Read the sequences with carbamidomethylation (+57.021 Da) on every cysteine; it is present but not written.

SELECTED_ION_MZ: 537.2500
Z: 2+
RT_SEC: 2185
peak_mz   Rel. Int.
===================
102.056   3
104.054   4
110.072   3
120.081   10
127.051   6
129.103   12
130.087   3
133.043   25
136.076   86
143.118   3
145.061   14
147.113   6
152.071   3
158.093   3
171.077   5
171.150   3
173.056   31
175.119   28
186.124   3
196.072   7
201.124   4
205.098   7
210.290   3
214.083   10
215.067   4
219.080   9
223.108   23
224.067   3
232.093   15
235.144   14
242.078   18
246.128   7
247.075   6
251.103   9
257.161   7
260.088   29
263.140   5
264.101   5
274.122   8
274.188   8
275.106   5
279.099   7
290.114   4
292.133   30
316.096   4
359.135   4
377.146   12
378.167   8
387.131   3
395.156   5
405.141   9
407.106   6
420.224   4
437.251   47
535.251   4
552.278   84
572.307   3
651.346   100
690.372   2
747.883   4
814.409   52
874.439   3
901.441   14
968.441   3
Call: DGSYVDYVR 99%
Chemical formula: C47H68N12O17; Error: +2.7 ppm; Cleavages seen: 7 of 8; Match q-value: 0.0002; Protein match: Glutamate dehydrogenase (LOC116301251, A0A6P8IH17); Residues: 462-470; Measured neutral mass: 1072.485 Da; Order taken from the database: D1-G2
Peak annotations: y(5) (651.346) | immonium Y (136.076) | y(4) (552.278) | y(6) (814.409) | y(3) (437.251) | b(2) (173.056) | b(3) (260.088) | y(1) (175.119) | int SY-CO (223.108) | b(3)-H2O (242.078) | a(3) (232.093) | y(7) (901.441) | int YV-CO (235.144) | a(2) (145.061) | b(4)-H2O (405.141) | int SY (251.103) | int YVD (378.167) | y(2) (274.188) | y(2)-NH3 (257.161) | int DY (279.099) | int YV (263.140) | y(4)-NH3 (535.251) | y(3)-NH3 (420.224) | y(1)-NH3 (158.093)

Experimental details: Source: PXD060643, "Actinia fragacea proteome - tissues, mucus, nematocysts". Source organism: Actinia fragacea. Sample conditions: extract: SDT buffer protein extract, trypsin digest. Digestion: trypsin. Instrument: Q Exactive HF (fragmentation by HCD).